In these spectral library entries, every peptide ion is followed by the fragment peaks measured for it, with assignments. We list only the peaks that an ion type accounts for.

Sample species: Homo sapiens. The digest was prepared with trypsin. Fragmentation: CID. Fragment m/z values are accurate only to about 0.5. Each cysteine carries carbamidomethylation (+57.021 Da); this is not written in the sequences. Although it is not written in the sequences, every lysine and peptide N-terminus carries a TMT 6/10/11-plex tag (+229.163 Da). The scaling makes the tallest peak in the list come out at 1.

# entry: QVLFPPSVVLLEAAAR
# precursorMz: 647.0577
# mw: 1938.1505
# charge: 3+
idx|m/z|Rel. Int.|label
1|246.18|0.21|y2
2|317.22|0.18|y3
3|363.18|0.07|y7-H2O^2
4|388.25|0.23|y4
5|517.35|0.44|y5
6|549.21|0.18|b8^2
7|570.23|0.19|b3
8|598.83|0.61|b9^2
9|602.89|0.19|y12-H2O^2
10|611.81|1.00|y12^2
11|655.54|0.31|b10^2
12|711.93|0.43|b11^2
13|717.22|0.96|b4
14|718.25|0.16|b4 isotope
15|743.35|0.25|y7
16|776.61|0.29|b12^2
17|812.07|0.39|b13^2
18|842.35|0.15|y8
19|847.53|0.37|b14^2
Assignment confidence: 99%

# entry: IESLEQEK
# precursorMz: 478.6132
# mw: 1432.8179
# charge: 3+
idx|m/z|Rel. Int.|label
1|317.33|0.41|y3^2
2|327.81|0.09|b4-H2O^2
3|336.84|0.12|b4^2
4|376.28|1.00|y1
5|377.27|0.12|y1 isotope
6|381.81|0.12|y4^2
7|401.39|0.48|b5^2
8|456.34|0.14|b6-H2O^2
9|465.33|0.32|b6^2
10|505.27|0.51|y2
11|506.22|0.10|y2 isotope
12|529.83|0.47|b7^2
13|541.20|0.06|b3-H2O
14|559.21|0.12|b3
15|616.30|0.09|y3-NH3
16|633.34|0.17|y3
17|672.30|0.49|b4
18|673.45|0.10|b4 isotope
19|801.36|0.41|b5
20|802.43|0.11|b5 isotope
Assignment confidence: 98%